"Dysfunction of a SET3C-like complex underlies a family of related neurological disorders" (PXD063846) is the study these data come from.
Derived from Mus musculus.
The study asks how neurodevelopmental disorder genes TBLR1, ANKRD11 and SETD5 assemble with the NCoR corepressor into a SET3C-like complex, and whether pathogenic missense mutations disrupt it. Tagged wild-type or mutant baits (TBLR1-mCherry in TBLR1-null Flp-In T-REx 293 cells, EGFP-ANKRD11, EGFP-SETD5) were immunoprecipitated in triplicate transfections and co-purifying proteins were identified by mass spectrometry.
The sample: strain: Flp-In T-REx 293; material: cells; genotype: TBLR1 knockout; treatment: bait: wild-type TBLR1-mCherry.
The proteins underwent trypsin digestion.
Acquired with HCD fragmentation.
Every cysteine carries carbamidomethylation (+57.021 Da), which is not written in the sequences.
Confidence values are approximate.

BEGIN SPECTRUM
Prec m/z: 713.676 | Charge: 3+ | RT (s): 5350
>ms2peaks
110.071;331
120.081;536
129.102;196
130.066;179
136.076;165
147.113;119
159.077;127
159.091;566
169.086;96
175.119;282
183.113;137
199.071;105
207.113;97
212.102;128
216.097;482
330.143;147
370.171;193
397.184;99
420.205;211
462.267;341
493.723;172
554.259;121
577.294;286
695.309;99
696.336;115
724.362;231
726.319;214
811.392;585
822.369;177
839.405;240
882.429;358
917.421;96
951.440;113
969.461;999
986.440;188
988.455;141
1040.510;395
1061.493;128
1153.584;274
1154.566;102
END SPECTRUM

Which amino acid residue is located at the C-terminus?
Arginine [R].

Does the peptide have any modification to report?
Modified: yes (oxidation on M9).

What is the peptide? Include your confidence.
TNNPNANLM[Oxidation]LASASFDSTVR (confidence 99%)

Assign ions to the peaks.
mz,ion
175.119,y1
462.267,y4
577.294,y5
724.362,y6
811.392,y7
882.429,y8
969.461,y9
1040.510,y10
1153.584,y11
216.097,b2
330.143,b3
726.319,b7
839.405,b8
986.440,b9
951.440,y9-H2O
199.071,b2-NH3
822.369,b8-NH3
159.077,int. AS
212.102,int. NP
397.184,int. NPNA
120.081,imm F

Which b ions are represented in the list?
b2, b3, b7, b8 and b9.

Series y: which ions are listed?
y1, y4, y5, y6, y7, y8, y9, y10 and y11.

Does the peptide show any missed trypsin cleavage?
Zero.

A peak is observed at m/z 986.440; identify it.
At m/z 986.440 the ion is b9, which denotes the first 9 residues (TNNPNANLM), charge 1+.